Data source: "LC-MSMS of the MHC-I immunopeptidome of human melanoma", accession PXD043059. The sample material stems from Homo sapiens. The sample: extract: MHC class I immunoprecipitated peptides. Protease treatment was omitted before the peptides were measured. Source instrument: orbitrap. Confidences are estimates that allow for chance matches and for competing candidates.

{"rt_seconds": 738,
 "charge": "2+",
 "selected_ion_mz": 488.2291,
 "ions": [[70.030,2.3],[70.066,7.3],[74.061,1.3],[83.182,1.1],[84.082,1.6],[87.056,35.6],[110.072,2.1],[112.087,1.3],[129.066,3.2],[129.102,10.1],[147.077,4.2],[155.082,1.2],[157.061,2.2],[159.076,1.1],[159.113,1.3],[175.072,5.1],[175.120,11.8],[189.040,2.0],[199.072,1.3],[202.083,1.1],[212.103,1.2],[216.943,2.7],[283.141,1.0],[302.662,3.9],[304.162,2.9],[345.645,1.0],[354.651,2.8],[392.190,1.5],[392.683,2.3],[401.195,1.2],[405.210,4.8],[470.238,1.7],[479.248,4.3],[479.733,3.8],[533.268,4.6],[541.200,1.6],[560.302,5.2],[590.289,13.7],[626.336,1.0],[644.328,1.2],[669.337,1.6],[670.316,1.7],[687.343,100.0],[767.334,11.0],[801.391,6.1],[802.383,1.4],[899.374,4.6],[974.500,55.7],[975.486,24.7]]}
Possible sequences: {"SSNPGQTER": "99%"}
Modified residues: none
Chemical formula: C37H62N14O17
Mass error: +2.0 ppm
Bond coverage: 7 of 8
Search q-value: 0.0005
Protein match: Zinc finger protein ZPR1 (ZPR1, O75312)
Species: Homo sapiens
Neutral mass: 974.444 Da
Assignments:
mz,ion
687.34,y6
87.06,imm. N
590.29,y5
175.12,y1
70.07,imm. P
801.39,y7
175.07,b2
405.21,y3
533.27,y4
147.08,a2
304.16,y2
392.68,y7-NH3(2+)
157.06,b2-H2O
670.32,y6-NH3
669.34,y6-H2O
392.19,y7-H2O(2+)
74.06,imm. T
112.09,imm. R-NH3
401.20,y7(2+)
155.08,int(PG)
212.10,int(NP)
202.08,int(SN)
283.14,int(PGQ)